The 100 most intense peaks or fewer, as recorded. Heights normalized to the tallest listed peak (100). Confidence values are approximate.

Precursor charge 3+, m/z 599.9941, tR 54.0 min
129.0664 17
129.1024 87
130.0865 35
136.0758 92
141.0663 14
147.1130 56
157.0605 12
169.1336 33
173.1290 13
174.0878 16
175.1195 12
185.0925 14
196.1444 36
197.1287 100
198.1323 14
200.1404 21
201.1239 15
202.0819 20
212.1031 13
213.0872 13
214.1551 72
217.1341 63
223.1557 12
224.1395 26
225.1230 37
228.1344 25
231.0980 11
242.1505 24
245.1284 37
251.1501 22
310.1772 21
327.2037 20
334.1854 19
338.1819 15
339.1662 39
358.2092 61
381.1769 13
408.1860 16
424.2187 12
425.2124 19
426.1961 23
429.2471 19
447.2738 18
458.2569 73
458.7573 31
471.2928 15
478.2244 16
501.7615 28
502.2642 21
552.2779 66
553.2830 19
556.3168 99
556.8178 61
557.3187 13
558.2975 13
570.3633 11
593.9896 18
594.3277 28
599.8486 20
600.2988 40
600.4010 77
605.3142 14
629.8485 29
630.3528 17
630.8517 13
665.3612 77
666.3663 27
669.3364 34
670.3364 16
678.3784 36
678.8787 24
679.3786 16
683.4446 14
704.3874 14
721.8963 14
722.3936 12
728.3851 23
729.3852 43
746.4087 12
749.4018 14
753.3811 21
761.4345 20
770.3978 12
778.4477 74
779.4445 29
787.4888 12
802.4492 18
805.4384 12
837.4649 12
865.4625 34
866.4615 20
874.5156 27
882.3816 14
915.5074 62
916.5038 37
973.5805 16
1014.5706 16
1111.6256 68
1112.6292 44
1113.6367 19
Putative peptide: QLNSPFPVHLIGANYK [high, 99%]
PTMs: none | Molecular formula: C84H128N22O22 | Calculated monoisotopic mass: 1796.9574 Da | Precursor error: +1.7 ppm | Explained intensity: 75% | Backbone bonds with an ion: 13 of 15 | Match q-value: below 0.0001 | Neutral mass: 1796.960 Da | Order not fixed by the main ion series: Q1-L2, G12-A13
Peak identities: 197.13 PV internal, 556.32 y10^2, 136.08 imm Y, 129.10 y1-H2O, 665.36 y6, 778.45 y7, 458.26 y8^2, 214.16 a2, 1111.63 y10, 552.28 y5, 217.13 PF-CO internal, 915.51 y8, 556.82 y10^2 isotope, 147.11 y1, 1112.63 y10 isotope, 339.17 b3-NH3, 245.13 PF internal, 225.12 b2-NH3, 916.50 y8 isotope, 678.38 y12^2, 130.09 y1-NH3, 865.46 b8-H2O, 669.34 b6-H2O, 169.13 PV-CO internal, 458.76 y8^2 isotope, 779.44 y7 isotope, 629.85 y11^2, 594.33 precursor-H2O^3 isotope, 501.76 b9-H2O^2, 666.37 y6 isotope, 224.14 b2-H2O, 228.13 LN internal, 242.15 b2, 678.88 y12^2 isotope, 426.20 b4-NH3, 251.15 HL internal, 502.26 b9-H2O^2 isotope, 310.18 y2, 200.14 LN-CO internal, 866.46 b8-H2O isotope, 202.08 NS internal, 1113.64 y10 2nd isotope, 334.19 PVH internal, 553.28 y5 isotope, 425.21 b4-H2O, 593.99 precursor-H2O^3, 447.27 PVHL internal, 129.07 GA internal, 630.35 y11^2 isotope, 478.22 y4-NH3, 670.34 b6-H2O isotope, 679.38 y12^2 2nd isotope, 1014.57 y9, 174.09 NS-CO internal, 338.18 b3-H2O, 198.13 PV internal isotope, 721.90 y13^2, 185.09 SP internal, 630.85 y11^2 2nd isotope, 558.30 b10-H2O^2, 557.32 y10^2 2nd isotope, 424.22 y3, 722.39 y13^2 isotope, 770.40 y14-NH3^2, 223.16 HL-CO internal

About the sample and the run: The material is from Maribacter sp. MAR_2009_72. Proteins were digested with trypsin. The measurements used Q Exactive HF as the mass spectrometer and HCD for fragmentation.